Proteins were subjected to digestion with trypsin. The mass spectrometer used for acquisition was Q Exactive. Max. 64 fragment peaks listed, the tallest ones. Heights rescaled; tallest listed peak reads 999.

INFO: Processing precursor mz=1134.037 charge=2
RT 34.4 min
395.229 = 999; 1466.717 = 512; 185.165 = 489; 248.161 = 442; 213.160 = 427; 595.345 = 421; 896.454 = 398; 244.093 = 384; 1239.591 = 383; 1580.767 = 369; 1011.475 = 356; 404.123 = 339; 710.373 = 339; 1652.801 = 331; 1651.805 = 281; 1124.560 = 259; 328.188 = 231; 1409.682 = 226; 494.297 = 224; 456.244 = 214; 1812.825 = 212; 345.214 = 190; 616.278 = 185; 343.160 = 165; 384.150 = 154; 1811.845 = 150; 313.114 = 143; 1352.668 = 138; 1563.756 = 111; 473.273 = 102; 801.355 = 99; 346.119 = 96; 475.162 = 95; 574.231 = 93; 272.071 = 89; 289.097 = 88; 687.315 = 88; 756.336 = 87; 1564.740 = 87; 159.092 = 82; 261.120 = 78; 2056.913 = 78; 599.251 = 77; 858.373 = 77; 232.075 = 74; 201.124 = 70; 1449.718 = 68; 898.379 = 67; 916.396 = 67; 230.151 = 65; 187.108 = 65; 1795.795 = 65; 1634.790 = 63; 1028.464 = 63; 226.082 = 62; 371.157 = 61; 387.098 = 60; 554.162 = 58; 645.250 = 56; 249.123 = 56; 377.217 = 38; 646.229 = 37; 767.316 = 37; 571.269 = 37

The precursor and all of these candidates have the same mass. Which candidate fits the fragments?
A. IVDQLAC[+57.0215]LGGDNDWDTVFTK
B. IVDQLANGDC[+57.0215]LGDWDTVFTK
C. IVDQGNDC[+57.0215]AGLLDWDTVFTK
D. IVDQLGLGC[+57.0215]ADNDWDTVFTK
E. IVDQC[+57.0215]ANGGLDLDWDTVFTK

Candidate E. Number of matched b and y ions: 11 for A, 11 for B, 12 for C, 11 for D and 22 for E.

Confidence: 0.99
Fragment annotation:
- 159.092: imm. W
- 185.165: a2
- 201.124: internal TV
- 213.160: b2
- 230.151: y2-H2O
- 232.075: internal C[+57.0215]A
- 244.093: internal DQ
- 248.161: y2
- 249.123: internal FT
- 289.097: internal QC[+57.0215]
- 328.188: b3
- 343.160: internal VDQ
- 346.119: internal C[+57.0215]AN
- 377.217: y3-H2O
- 395.229: y3
- 404.123: internal DQC[+57.0215]
- 456.244: b4
- 475.162: internal DQC[+57.0215]A
- 494.297: y4
- 595.345: y5
- 599.251: b5-NH3
- 616.278: b5
- 687.315: b6
- 710.373: y6
- 801.355: b7
- 858.373: b8
- 896.454: y7
- 898.379: b9-NH3
- 1011.475: y8
- 1124.560: y9
- 1239.591: y10
- 1352.668: y11
- 1409.682: y12
- 1466.717: y13
- 1563.756: y14-NH3
- 1580.767: y14
- 1634.790: y15-NH3
- 1651.805: y15
- 1652.801: y15 iso1
- 1811.845: y16